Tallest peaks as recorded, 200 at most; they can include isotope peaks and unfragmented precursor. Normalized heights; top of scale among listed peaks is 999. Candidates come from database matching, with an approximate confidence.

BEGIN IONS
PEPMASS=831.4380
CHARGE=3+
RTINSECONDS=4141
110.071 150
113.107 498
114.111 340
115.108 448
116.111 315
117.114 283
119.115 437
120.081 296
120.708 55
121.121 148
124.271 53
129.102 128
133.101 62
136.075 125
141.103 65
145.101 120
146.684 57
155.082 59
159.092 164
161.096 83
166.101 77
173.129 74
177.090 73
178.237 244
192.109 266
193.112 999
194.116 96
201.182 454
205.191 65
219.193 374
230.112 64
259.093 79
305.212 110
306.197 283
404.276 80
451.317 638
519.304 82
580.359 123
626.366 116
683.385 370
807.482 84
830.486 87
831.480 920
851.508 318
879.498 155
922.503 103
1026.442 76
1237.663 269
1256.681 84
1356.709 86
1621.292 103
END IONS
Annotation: 451.317 -> y1, 580.359 -> y2, 807.482 -> y4, 922.503 -> y5, 193.112 -> b3++, 626.366 -> b5, 683.385 -> b6, 879.498 -> b8, 1237.663 -> b11, 851.508 -> a8, 155.082 -> int. GP, 230.112 -> int. TQ, 159.092 -> imm W, 305.212 -> whole tag, 113.107 -> reporter, 114.111 -> reporter, 115.108 -> reporter, 116.111 -> reporter, 117.114 -> reporter, 119.115 -> reporter, 121.121 -> reporter
Interpretation: VREQLGPVTQEFWDNLEK[iTRAQ8plex] (99%)
PTMs: an iTRAQ 8-plex tag on K18; Monoisotopic mass: 2491.3014 Da; Matched intensity: 56%; Bonds covered: 9 of 17; Neutral mass: 2491.292 Da

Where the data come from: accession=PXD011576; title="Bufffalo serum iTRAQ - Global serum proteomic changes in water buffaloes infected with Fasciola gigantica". Organism(s): Bos taurus. Experimental condition: material: serum; extract: abundant protein depletion (ProteoMiner), tryptic peptides. Cleavage enzyme: trypsin. MS2 spectra: HCD, acquired on LTQ Orbitrap.